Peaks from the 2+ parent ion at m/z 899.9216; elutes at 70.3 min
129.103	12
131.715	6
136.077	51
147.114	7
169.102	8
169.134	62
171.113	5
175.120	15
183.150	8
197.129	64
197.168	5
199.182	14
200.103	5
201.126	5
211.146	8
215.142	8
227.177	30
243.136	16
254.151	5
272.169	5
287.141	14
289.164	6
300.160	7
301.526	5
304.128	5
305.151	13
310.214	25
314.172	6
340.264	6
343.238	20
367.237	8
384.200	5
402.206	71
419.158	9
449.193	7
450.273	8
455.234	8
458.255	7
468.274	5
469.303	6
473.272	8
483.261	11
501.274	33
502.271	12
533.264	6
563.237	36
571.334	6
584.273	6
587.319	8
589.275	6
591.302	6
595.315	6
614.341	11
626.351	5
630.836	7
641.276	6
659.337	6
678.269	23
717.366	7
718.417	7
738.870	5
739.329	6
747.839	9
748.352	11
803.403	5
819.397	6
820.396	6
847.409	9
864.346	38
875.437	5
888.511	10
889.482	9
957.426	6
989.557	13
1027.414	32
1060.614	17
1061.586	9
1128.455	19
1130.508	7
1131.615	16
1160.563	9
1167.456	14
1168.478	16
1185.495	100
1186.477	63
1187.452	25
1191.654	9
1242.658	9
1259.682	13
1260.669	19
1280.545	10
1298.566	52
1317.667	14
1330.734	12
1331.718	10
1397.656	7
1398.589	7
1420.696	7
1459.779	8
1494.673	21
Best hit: [Formyl]-IYPVLGTYWDNC[Carbamidomethyl]NR (confidence 85%)
Precursor mass error: +7.9 ppm
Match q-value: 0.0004
Protein's organism: Homo sapiens
Observed mass: 1797.829 Da
Residues the ladder does not order: I1-Y2
Peak labels: 136.077 Y immonium, 169.134 internal PV-CO, 171.113 internal LG, 175.120 y(1), 197.129 internal PV, 287.141 b(2)-H2O, 289.164 y(2), 305.151 b(2), 310.214 internal PVL, 367.237 internal PVLG, 402.206 b(3), 449.193 y(3), 483.261 b(4)-H2O, 501.274 b(4), 563.237 y(4), 641.276 y(10)-NH3++, 678.269 y(5), 739.329 y(12)-NH3++, 747.839 y(12)++, 864.346 y(6), 1027.414 y(7), 1128.455 y(8), 1167.456 y(9)-H2O, 1185.495 y(9), 1280.545 y(10)-H2O, 1298.566 y(10), 1494.673 y(12)

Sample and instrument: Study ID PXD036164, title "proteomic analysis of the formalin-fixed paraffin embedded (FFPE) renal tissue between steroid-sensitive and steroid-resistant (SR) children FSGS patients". The sample originates from Homo sapiens. Experimental condition: material: kidney biopsy, formalin-fixed paraffin-embedded; clinical group: focal segmental glomerulosclerosis (children). Proteolysis was carried out with trypsin. The fragmentation method was HCD, and the measurements were made on Q Exactive HF.